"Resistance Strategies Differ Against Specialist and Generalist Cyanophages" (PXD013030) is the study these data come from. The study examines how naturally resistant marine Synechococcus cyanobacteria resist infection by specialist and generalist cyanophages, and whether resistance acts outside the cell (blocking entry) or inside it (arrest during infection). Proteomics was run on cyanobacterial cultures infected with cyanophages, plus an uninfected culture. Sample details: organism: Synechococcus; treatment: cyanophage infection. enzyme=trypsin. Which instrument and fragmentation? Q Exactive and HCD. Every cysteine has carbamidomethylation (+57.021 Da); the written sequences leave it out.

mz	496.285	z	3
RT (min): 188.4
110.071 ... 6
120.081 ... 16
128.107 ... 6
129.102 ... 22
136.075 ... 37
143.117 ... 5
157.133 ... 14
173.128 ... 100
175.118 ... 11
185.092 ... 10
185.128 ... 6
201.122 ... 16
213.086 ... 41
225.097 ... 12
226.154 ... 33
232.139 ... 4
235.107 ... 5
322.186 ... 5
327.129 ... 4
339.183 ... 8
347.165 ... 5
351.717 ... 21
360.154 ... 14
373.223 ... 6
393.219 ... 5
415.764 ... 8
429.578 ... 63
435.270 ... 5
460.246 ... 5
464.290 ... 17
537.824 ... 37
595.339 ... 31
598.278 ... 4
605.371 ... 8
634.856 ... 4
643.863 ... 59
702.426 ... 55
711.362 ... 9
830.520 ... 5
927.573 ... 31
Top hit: SIPDFPKPGILFR
Estimated probability: 99%
Modified residues: none
Elemental formula: C72H111N17O17
Calculated mass: 1485.8344 Da
Intensity explained: 79%
Residues the ladder does not order: S1-I2, G9-I10
Fragment assignments: 173.128: a2; 429.578: y11^3+; 643.863: y11^2+; 702.426: y6; 213.086: internal-PD; 537.824: y9^2+; 226.154: internal-PK; 595.339: y10^2+; 927.573: y8; 351.717: y6^2+; 464.290: y8^2+; 201.122: b2; 120.081: Imm-F; 360.154: internal-PDF; 175.118: y1; 185.092: internal-PD-CO; 605.371: y5; 415.764: y7^2+; 373.223: internal-FPK; 435.270: y3; 830.520: y7; 322.186: y2; 634.856: y11-H2O^2+